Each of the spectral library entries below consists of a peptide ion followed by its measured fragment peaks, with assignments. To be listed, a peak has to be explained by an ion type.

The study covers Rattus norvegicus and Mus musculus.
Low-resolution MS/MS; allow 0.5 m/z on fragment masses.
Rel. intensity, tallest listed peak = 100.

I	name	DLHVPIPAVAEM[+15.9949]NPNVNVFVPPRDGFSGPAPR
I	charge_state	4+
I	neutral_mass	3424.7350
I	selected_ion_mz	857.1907
mz	I(rel)	annotation
348.04	8.0	b3-H2O
366.15	18.7	b3
386.89	8.5	b7²⁺
465.16	21.5	b4
507.18	9.9	b10²⁺
627.39	37.6	y12²⁺
788.31	32.5	y8
799.83	12.8	y15²⁺
843.51	16.8	b8
844.36	7.5	b8+i
903.26	6.8	y9
906.61	20.0	y17²⁺
963.44	16.3	y18²⁺
1012.27	100.0	y19²⁺
1069.09	33.6	y20²⁺
1242.73	11.1	y23²⁺
//
Assignment confidence: 0.99

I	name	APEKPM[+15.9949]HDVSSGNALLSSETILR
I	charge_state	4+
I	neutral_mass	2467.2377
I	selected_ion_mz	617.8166
mz	I(rel)	annotation
502.19	29.9	y4
511.36	20.2	b9²⁺
631.22	16.0	y5
670.33	21.1	b6
683.90	82.7	b13²⁺
718.40	25.8	y6
719.41	100.0	b14²⁺
775.92	21.3	b15²⁺
805.39	82.2	y7
806.38	51.5	y7+i
918.41	43.8	y8
//
Assignment confidence: 0.99